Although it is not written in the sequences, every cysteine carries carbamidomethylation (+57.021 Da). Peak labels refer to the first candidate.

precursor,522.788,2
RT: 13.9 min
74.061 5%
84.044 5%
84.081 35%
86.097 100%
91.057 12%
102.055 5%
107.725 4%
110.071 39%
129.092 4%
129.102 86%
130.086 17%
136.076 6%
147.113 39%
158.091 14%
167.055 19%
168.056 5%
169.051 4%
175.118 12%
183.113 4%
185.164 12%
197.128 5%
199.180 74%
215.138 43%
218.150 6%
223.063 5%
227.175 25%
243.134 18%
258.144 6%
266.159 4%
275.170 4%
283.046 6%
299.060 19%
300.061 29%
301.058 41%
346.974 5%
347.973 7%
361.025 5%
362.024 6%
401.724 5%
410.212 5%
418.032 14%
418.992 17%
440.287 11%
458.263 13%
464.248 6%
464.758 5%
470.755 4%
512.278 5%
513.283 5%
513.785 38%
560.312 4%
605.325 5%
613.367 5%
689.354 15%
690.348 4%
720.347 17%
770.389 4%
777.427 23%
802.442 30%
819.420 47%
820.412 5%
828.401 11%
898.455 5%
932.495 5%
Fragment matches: 84.044 E-H2O immonium | 84.081 K-NH3 immonium | 86.097 L/I immonium | 102.055 a1 | 129.102 y1-H2O | 130.086 y1-NH3 | 147.113 y1 | 215.138 a2 | 243.134 b2 | 258.144 y2-NH3 | 275.170 y2 | 401.724 y6++ | 458.263 y7++ | 513.785 parent-H2O++ | 560.312 y4 | 689.354 y5 | 770.389 b6 | 802.442 y6 | 898.455 b7
Peptide: ELIEREQK
Conf.: 99%
Chemical formula: C44H77N13O16
Matched intensity: 45%
Cleavages seen: 6 of 7
Further peaks fit a co-eluting peptide: IIVDENKSK, 2+, precursor 523.30. Ions: 227.175 b2 | 605.325 y5 | 720.347 y6 | 819.420 y7 | 932.495 y8

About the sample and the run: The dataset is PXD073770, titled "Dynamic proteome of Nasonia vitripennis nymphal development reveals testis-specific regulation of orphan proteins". Sample origin: Nasonia vitripennis. Digestion protease: trypsin. Instrument = Q Exactive HF.